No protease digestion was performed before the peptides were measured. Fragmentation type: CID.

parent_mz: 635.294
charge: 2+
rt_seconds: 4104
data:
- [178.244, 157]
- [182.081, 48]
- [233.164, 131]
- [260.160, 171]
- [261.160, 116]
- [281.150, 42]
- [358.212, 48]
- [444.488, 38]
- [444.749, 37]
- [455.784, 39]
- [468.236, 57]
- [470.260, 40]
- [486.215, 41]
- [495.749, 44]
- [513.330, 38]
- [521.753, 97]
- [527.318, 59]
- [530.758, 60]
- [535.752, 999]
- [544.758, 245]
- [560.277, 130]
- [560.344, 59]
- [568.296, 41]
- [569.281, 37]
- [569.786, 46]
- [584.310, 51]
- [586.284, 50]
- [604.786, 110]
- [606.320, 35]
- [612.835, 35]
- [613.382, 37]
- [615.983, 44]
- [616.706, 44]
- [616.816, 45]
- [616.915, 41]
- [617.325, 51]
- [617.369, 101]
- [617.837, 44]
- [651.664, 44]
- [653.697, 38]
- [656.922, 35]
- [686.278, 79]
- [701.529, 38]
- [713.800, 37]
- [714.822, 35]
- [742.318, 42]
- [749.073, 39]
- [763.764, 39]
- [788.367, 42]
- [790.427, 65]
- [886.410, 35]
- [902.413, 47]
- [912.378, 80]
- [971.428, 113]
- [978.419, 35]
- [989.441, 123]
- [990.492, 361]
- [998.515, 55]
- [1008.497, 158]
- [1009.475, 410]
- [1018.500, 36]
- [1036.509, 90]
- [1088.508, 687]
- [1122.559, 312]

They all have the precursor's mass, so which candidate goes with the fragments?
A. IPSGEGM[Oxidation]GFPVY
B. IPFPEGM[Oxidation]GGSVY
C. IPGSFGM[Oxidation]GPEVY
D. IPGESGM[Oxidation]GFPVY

B
The number of matched b and y ions is 4 for A, 10 for B, 4 for C and 4 for D.

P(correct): 99%
Fragment assignments: 182.081 is y1; 281.150 is y2; 686.278 is y7; 912.378 is y9; 358.212 is b3; 584.310 is b5; 788.367 is b7; 902.413 is b9; 989.441 is b10; 1088.508 is b11; 971.428 is b10-H2O